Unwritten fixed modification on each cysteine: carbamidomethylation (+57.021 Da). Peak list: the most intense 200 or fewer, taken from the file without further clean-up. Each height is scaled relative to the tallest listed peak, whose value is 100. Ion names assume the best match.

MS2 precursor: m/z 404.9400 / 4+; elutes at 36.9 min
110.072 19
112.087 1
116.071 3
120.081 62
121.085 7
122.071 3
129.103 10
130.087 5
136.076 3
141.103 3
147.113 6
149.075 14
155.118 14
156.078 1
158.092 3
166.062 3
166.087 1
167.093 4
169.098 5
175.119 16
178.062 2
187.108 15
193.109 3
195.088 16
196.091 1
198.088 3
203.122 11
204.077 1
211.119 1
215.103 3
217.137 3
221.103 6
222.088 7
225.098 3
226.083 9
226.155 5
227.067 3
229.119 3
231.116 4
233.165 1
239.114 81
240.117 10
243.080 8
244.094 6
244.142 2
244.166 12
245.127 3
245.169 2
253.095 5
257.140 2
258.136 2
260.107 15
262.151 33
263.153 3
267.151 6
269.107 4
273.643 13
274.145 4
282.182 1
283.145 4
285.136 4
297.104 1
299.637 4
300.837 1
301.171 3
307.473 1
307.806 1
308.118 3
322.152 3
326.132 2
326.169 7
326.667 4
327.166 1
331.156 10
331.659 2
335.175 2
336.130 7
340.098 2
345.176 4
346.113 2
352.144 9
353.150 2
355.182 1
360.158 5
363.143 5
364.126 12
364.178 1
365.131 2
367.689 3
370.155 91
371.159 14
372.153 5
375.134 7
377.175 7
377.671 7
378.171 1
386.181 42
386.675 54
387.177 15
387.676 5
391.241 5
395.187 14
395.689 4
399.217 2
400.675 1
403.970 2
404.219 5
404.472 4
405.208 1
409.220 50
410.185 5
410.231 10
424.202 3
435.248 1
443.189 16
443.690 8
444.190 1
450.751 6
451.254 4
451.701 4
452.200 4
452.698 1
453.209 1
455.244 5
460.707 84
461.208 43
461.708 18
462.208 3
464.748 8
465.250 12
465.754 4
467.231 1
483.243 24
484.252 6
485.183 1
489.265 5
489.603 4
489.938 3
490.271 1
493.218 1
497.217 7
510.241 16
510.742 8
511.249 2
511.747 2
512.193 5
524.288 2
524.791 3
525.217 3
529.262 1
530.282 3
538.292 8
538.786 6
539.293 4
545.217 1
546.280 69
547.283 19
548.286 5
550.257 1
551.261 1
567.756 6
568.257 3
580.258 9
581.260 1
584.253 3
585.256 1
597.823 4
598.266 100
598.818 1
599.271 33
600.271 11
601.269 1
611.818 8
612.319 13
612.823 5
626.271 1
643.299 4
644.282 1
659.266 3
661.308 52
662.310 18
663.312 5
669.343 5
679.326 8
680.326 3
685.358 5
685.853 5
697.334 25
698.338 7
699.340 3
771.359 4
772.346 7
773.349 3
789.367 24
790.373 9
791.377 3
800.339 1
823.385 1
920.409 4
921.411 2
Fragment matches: y1 +R at 175.119 | y2 +S at 262.151 | y3 +F at 409.220 | y4 +H at 546.280 | y4(2+) at 273.643 | y5 +D at 661.308 | y5(2+) at 331.156 | y6 +Q at 789.367 | y6(2+) at 395.187 | y7 +M at 920.409 | y7(2+) at 460.707 | y7(3+) at 307.473 | y8(2+) +V at 510.241 | y9(2+) +D at 567.756 | b2 +TH at 239.114 | b3 +M at 370.155 | b4 +L at 483.243 | b5 +D at 598.266 | b5(2+) at 299.637 | b6 +V at 697.334 | y1-NH3 at 158.092 | y2-H2O at 244.142 | y2-NH3 at 245.127 | y5-H2O at 643.299 | y5-NH3 at 644.282 | y5-H2O(2+) at 322.152 | y6-H2O at 771.359 | y6-NH3 at 772.346 | y6-H2O(2+) at 386.181 | y6-NH3(2+) at 386.675 | y7-H2O(2+) at 451.701 | b3-H2O at 352.144 | b5-H2O at 580.258 | b6-H2O at 679.326 | a2 at 211.119 | a4 at 455.244 | a6 at 669.343 | internal-DV-CO at 187.108 | internal-VM-CO at 203.122 | internal-DV at 215.103 | internal-DH-CO at 225.098 | internal-LD at 229.119 | internal-VM at 231.116 | internal-QD at 244.094 | internal-DH at 253.095 | internal-HF-CO at 257.140 | internal-MQ at 260.107 | internal-HM at 269.107 | internal-HF at 285.136 | internal-MLD at 360.158 | internal-MQD at 375.134 | internal-HMLD at 497.217 | internal-MQDH at 512.193 | immonium H at 110.072 | immonium R-NH3 at 112.087 | immonium F at 120.081 | immonium F M+1 at 121.085 | b2 M+1 at 240.117 | y2 M+1 at 263.153 | y4(2+) M+1 at 274.145 | y7(3+) M+1 at 307.806 | y5(2+) M+1 at 331.659 | b3-H2O M+1 at 353.150 | b3 M+1 at 371.159 | y6-NH3(2+) M+1 at 387.177 | y6-NH3(2+) M+2 at 387.676 | y6(2+) M+1 at 395.689 | y7-H2O(2+) M+1 at 452.200 | y7-H2O(2+) M+2 at 452.698 | y7(2+) M+1 at 461.208 | y7(2+) M+2 at 461.708 | y7(2+) M+3 at 462.208 | y8(2+) M+1 at 510.742 | y4 M+1 at 547.283 | y4 M+2 at 548.286 | y9(2+) M+1 at 568.257 | b5-H2O M+1 at 581.260 | b5 M+1 at 599.271 | b5 M+2 at 600.271 | y5 M+1 at 662.310 | y5 M+2 at 663.312 | b6-H2O M+1 at 680.326 | b6 M+1 at 698.338 | b6 M+2 at 699.340 | y6-NH3 M+1 at 773.349 | y6 M+1 at 790.373 | y6 M+2 at 791.377 | y7 M+1 at 921.411
Possible sequences:
  THMLDVMQDHFSR (prob. 0.99)
Calculated mass: 1615.7235 Da
Share of listed intensity explained: 74%
Backbone bonds with an ion: 11 of 12
Taxon: Homo sapiens
Precursor neutral mass: 1615.731 Da

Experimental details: Organism of origin: Homo sapiens. These are HCD spectra.